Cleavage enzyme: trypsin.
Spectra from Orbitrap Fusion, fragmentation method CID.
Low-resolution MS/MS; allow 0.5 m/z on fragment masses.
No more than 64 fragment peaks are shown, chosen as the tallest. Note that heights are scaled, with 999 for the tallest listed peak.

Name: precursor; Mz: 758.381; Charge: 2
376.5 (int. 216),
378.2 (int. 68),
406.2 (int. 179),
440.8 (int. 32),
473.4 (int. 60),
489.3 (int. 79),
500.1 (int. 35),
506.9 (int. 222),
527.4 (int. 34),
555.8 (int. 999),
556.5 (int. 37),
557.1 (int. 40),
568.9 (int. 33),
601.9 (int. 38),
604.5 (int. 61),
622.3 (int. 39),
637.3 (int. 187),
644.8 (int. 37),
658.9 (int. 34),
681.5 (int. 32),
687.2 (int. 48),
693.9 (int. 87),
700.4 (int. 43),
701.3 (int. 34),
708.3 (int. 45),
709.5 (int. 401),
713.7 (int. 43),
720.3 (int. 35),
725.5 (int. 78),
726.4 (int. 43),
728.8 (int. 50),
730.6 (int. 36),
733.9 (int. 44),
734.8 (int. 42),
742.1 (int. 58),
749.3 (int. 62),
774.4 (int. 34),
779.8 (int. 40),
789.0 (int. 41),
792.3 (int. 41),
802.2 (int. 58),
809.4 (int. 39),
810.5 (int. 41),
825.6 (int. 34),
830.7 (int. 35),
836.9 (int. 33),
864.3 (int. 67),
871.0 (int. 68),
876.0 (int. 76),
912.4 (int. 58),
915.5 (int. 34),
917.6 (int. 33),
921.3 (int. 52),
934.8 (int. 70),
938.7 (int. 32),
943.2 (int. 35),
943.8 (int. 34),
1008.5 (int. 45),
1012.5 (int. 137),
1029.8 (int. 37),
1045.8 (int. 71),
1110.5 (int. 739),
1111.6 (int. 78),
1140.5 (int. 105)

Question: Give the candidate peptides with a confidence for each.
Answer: (+42.01)-SLYPS(+79.97)LEDLK(+229.16) 99%

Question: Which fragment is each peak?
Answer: y_1 376.5; a_3 378.2; b_3 406.2; y_2 489.3; y_7-H3PO4^2 506.9; y_7^2 555.8; y_3 604.5; y_8^2 637.3; y_9^2 693.9; prec-H3PO4^2 709.5; b_7 912.4; y_6-H3PO4 915.5; y_7-H3PO4 1012.5; y_7 1110.5; y_7 isotope 1111.6; b_9 1140.5

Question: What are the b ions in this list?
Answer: b3, b7 and b9.